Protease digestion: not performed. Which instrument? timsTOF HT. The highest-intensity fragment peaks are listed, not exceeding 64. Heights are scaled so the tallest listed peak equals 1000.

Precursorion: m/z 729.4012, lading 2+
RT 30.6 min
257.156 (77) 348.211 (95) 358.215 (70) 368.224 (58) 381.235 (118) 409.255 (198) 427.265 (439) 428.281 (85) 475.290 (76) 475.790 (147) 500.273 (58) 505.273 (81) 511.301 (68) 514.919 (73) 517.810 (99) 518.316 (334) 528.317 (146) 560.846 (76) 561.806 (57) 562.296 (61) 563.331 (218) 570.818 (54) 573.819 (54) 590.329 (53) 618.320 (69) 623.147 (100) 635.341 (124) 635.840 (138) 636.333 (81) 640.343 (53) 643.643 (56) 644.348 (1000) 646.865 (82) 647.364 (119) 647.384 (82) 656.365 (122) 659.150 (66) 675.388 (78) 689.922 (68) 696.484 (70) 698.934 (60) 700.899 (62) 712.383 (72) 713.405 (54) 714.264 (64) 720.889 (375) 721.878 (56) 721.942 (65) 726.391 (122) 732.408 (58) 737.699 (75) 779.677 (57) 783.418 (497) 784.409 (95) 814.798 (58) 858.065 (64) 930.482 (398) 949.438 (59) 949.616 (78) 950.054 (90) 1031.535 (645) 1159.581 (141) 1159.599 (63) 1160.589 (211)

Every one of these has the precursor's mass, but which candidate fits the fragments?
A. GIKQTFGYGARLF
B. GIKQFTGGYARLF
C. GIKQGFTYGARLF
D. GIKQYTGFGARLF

The answer is A.

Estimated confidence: 99%
Peaks accounted for: 409.26 -> b4-H2O, 427.27 -> b4, 528.32 -> b5, 563.33 -> y5, 635.34 -> y11-H2O 2+, 635.84 -> y11-NH3 2+, 644.35 -> y11 2+, 646.87 -> b12 2+, 647.36 -> b12 2+ M+1, 675.39 -> b6, 700.90 -> y12 2+, 720.89 -> precursor-NH3 2+, 726.39 -> y6, 732.41 -> b7, 783.42 -> y7, 930.48 -> y8, 1031.54 -> y9, 1159.58 -> y10